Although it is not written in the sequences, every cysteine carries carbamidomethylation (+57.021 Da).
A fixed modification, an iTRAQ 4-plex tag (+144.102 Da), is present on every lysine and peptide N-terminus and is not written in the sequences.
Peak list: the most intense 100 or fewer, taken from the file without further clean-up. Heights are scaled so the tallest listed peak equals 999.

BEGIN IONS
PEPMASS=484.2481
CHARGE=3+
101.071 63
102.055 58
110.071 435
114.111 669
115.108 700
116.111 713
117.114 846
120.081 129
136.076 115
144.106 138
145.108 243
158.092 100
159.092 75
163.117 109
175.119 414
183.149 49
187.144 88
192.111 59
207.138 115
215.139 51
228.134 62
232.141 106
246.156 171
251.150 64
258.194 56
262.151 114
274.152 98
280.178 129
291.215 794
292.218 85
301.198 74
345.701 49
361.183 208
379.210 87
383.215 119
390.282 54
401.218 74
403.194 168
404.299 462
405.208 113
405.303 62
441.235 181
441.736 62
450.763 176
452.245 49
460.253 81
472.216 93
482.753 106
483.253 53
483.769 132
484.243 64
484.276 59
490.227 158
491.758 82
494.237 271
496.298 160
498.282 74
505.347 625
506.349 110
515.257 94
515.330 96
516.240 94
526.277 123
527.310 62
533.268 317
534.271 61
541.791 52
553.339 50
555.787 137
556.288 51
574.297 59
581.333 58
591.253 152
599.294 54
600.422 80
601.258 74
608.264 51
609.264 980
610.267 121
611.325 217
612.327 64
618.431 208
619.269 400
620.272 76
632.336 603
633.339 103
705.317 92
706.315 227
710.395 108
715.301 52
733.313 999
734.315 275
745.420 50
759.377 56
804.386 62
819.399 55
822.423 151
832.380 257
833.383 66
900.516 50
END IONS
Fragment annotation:
  175.12 y1 +R
  405.21 y3 +TE
  533.27 y4 +Q
  632.34 y5 +V
  745.42 y6 +I
  232.14 b1 +S
  379.21 b2 +F
  494.24 b3 +D
  609.26 b4 +D
  706.32 b5 +P
  819.40 b6 +I
  158.09 y1-NH3
  515.26 y4-H2O
  516.24 y4-NH3
  591.25 b4-H2O
  101.07 imm(Q)
  102.06 imm(E)
  120.08 imm(F)
  145.11 intact tag
  114.11 reporter ion
  115.11 reporter ion
  116.11 reporter ion
  117.11 reporter ion
  534.27 y4 isotope
  610.27 b4 isotope
  633.34 y5 isotope
Leading candidate: SFDDPIVQTER, probability 0.99
Modifications: only the fixed ones
Chemical formula: C60[13C]3H99N16[15N]O22
Theoretical neutral mass: 1449.7222 Da
Error: +0.2 ppm
Explained intensity: 41%
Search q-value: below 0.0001

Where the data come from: The material is from Mus musculus. Sample conditions: material: sperm; itraq mix: Cmtm4 knockout and wild type. Protein cleavage by trypsin. The measurements were made on Q Exactive.